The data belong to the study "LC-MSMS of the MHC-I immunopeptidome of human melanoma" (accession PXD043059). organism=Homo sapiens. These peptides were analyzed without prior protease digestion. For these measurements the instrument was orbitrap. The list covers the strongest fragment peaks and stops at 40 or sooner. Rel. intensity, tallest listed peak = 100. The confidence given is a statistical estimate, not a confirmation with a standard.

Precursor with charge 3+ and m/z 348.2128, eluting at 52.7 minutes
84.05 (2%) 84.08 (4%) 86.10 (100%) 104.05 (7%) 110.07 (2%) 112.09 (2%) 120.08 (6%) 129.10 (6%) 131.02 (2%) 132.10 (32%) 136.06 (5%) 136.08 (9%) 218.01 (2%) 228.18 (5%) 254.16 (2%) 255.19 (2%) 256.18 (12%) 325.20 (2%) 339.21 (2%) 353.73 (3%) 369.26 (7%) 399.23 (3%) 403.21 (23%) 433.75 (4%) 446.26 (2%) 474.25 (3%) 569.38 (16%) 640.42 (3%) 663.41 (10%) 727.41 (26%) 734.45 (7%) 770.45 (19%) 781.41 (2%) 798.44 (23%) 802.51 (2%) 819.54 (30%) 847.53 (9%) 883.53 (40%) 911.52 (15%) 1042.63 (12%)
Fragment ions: 132.10: y1, 569.38: y5, 640.42: y6, 256.18: b2, 403.21: b3, 474.25: b4, 727.41: b6, 798.44: b7, 911.52: b8, 339.21: b3-CH4SO, 663.41: b6-CH4SO, 734.45: b7-CH4SO, 781.41: b7-NH3, 847.53: b8-CH4SO, 228.18: a2, 446.26: a4, 770.45: a7, 883.53: a8, 1042.63: p, 254.16: int(PR), 325.20: int(APR), 86.10: immonium L/I, 104.05: immonium M, 112.09: immonium R-NH3
Peptide call: RVM[+15.9949]APRALL
Confidence: confident
Competing matches: none found
Precursor error: +4.6 ppm | Cleavages seen: 6 of 8 | Protein match: HLA class I histocompatibility antigen, C alpha chain (HLA-C, P10321) | Stretches of unproven order: R1-V2, P5-R6